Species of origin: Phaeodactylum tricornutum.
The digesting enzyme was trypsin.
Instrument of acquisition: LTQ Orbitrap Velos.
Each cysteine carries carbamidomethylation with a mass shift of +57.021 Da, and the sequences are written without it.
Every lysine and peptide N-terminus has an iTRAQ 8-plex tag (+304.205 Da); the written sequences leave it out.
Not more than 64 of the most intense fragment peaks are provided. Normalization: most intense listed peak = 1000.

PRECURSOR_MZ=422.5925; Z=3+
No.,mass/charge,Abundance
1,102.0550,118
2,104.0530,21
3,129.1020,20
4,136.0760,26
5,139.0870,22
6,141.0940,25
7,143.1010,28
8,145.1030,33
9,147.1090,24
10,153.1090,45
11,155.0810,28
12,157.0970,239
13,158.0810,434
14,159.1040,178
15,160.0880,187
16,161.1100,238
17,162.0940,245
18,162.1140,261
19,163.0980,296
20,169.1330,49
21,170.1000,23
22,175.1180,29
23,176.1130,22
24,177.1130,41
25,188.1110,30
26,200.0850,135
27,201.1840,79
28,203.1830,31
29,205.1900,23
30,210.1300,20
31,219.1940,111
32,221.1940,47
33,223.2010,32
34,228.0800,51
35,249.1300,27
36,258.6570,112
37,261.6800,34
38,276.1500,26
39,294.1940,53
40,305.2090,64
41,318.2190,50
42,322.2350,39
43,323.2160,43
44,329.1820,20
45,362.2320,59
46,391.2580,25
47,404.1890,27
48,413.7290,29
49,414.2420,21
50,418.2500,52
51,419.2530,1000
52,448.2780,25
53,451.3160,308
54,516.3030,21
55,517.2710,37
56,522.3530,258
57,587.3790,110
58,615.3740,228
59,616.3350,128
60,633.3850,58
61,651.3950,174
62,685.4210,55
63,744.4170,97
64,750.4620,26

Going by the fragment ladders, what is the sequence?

Taking the precursor at m/z 422.5925 with its charge of 3+, we get a neutral mass of 1264.756 Da.

y series, read from the C-terminus, beginning at water plus a proton (19.018):
y1 451.3160: +432.2982 = K(+304.21)
y2 522.3530: +71.0370 = A
y3 651.3950: +129.0420 = E
y4 750.4620: +99.0670 = V
Step from the final y ion to the whole peptide (MH+): 515.30 = possibly N + P, after taking off the terminal +304.21 (order not shown)

The b ladder begins at 1.007 (a proton) and is read from the N-terminus:
b1 362.2320: +361.2247 = G with the terminal +304.21
b2 419.2530: +57.0210 = G
b3 516.3030: +97.0500 = P
b4 615.3740: +99.0710 = V
b5 744.4170: +129.0430 = E
From the final b ion to the full peptide (MH+, water subtracted): 503.34 = possibly A + K(+304.21) (order not shown)

Answer: the peptide is GGPVEAK, with calculated mass 1264.760 Da.

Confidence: high
Matched peaks:
y1 +K	451.32
y2 +A	522.35
y2++	261.68
y3 +E	651.40
y4 +V	750.46
b1 +G	362.23
b2 +G	419.25
b3 +P	516.30
b4 +V	615.37
b5 +E	744.42
y3-H2O	633.39
a2	391.26
a4	587.38
Imm-E	102.06
cleaved tag	305.21